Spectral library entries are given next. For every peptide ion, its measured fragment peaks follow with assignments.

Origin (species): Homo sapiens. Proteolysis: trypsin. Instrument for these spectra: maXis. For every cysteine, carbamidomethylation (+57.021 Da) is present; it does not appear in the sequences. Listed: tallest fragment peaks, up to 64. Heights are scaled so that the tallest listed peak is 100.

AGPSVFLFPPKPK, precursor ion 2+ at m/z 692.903
224.107/4, 295.161/4, 298.156/6, 313.153/9 b4, 323.210/25 internal-PPK, 325.151/6, 327.170/4, 344.148/11, 349.188/4, 354.224/5
384.224/11 a5, 394.206/6 b5-H2O, 412.222/7 b5, 462.592/4, 469.313/13 y4, 470.243/6, 479.288/6, 486.250/5, 509.301/3, 514.257/9
532.321/3, 537.283/7, 541.274/10 b6-H2O, 547.262/12, 548.347/5, 556.317/7, 559.295/4 b6, 560.286/7, 566.365/100 y5, 568.381/4
572.343/3, 582.269/4, 599.345/3, 627.339/7, 644.366/4, 646.338/20, 654.367/5 b7-H2O, 673.376/3, 683.893/4 p-H2O++, 695.366/5
713.440/45 y6, 759.424/5, 773.435/5, 789.412/13, 801.422/7 b8-H2O, 819.436/9 b8, 826.522/20 y7, 872.503/6, 941.568/8, 943.546/11
956.584/5, 973.592/96 y8, 1014.538/3, 1024.561/4, 1043.607/4, 1072.651/7 y9, 1073.654/7 y9 M+1, 1123.103/7, 1125.496/4, 1137.740/7
1159.674/5 y10, 1160.689/8, 1256.740/54 y11, 1314.741/4
ID confidence: 99%